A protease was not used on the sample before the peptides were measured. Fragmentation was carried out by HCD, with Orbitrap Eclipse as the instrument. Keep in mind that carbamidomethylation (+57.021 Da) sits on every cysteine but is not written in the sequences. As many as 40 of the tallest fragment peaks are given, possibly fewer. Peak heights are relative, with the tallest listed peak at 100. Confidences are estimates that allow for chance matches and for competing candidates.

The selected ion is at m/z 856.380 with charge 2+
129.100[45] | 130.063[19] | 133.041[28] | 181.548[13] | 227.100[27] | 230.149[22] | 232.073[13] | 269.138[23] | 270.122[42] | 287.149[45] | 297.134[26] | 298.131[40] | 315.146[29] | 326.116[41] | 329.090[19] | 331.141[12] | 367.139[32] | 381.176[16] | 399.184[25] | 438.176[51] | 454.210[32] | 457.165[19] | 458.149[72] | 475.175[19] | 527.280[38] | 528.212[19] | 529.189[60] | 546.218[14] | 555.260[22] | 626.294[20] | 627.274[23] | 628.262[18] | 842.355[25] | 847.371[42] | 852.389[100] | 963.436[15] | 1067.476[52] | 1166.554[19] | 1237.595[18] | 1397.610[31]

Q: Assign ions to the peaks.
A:
326.116 y2
454.210 y3
555.260 y4
626.294 y5
852.389 y7
1067.476 y9
1166.554 y10
1237.595 y11
1397.610 y12
315.146 b2
475.175 b3
546.218 b4
963.436 y8-NH3
297.134 b2-H2O
457.165 b3-H2O
458.149 b3-NH3
528.212 b4-H2O
529.189 b4-NH3
627.274 b5-H2O
628.262 b5-NH3
842.355 b7-H2O
287.149 a2
847.371 prec-H2O++
227.100 internal PE
230.149 internal TK
232.073 internal CA
331.141 internal CAV
399.184 internal PEAT
527.280 internal PEATK
133.041 Imm-C(cam)

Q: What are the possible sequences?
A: QWCAVSQPEATKCF
Confidence: 0.99
Alternatives: none close

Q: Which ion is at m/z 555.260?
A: For m/z 555.260, the assignment is y4: the last 4 residues (TKCF), charge 1+.

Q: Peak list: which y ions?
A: y2, y3, y4, y5, y7, y9, y10, y11 and y12.

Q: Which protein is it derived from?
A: Lactotransferrin (LTF, P02788), residues 26 to 39.